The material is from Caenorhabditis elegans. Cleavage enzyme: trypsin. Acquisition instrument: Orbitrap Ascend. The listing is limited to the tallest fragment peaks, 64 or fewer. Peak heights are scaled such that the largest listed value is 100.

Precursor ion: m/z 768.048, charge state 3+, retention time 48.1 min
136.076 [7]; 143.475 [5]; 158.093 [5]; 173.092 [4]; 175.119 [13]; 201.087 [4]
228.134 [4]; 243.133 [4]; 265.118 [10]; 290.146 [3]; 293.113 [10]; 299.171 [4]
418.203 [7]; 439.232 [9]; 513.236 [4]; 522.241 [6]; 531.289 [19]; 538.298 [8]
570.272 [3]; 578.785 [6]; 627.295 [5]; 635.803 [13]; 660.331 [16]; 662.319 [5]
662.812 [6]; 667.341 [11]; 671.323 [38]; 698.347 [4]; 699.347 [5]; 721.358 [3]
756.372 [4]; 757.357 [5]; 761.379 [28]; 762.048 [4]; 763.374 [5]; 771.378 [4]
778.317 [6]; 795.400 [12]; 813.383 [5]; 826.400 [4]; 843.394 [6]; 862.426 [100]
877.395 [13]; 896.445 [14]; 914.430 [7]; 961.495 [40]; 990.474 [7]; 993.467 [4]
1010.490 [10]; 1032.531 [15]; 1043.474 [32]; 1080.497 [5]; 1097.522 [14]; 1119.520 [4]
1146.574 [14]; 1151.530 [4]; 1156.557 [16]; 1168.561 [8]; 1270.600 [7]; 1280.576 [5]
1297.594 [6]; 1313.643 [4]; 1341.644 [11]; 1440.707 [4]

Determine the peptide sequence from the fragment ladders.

For the precursor at m/z 768.048 in charge state 3+, the neutral mass is 2301.122 Da.

Reading from the C-terminal end, the y series starts at water plus a proton (19.018):
y1 175.119: +156.101 = R
y2 290.146: +115.027 = D
y3 418.203: +128.057 = Q
y4 531.289: +113.086 = L/I
y5 660.331: +129.042 = E
y6 761.379: +101.048 = T
y7 862.426: +101.047 = T
y8 961.495: +99.069 = V
y9 1032.531: +71.036 = A
y10 1146.574: +114.043 = N
Last y -> MH+ (whole peptide): 1155.56 = residues not identified by this step

From the N-terminus, the b series, with one proton (1.007) as its origin:
b2 201.087: +200.080 = tentatively A + E, order unknown
b(n) 699.347: +498.260 = residues not identified by this step
b(n) 813.383: +114.036 = N
b(n) 914.430: +101.047 = T
b(n) 1043.474: +129.044 = E
b(n) 1156.557: +113.083 = L/I
b(n) 1270.600: +114.043 = N
b(n) 1341.644: +71.044 = A
b(n) 1440.707: +99.063 = V

These singly charged ions give only part of the sequence: (200.080 Da)(498.260 Da)NTELNAVTTELQDR. Leu and Ile weigh the same, so both are written L.

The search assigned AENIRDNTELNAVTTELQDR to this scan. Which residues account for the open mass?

200.080 = AE (calculated 200.080)
498.260 = NIRD (calculated 498.255)
Whole peptide: calculated 2301.120 Da, measured 2301.122.

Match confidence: 99%
Fragment annotation: {"175.119": "y1", "290.146": "y2", "418.203": "y3", "531.289": "y4", "660.331": "y5", "761.379": "y6", "862.426": "y7", "961.495": "y8", "1032.531": "y9", "1146.574": "y10", "201.087": "b2", "699.347": "b6", "813.383": "b7", "914.430": "b8", "1043.474": "b9", "522.241": "b9(2+)", "1156.557": "b10", "578.785": "b10(2+)", "1270.600": "b11", "635.803": "b11(2+)", "1341.644": "b12", "671.323": "b12(2+)", "1440.707": "b13", "771.378": "b14(2+)", "158.093": "y1-NH3", "513.236": "b9-H2O(2+)", "570.272": "b10-NH3(2+)", "627.295": "b11-NH3(2+)", "662.319": "b12-H2O(2+)", "662.812": "b12-NH3(2+)", "173.092": "a2", "1313.643": "a12", "762.048": "p-H2O(3+)", "228.134": "NI internal", "243.133": "EL internal", "299.171": "LNA internal"}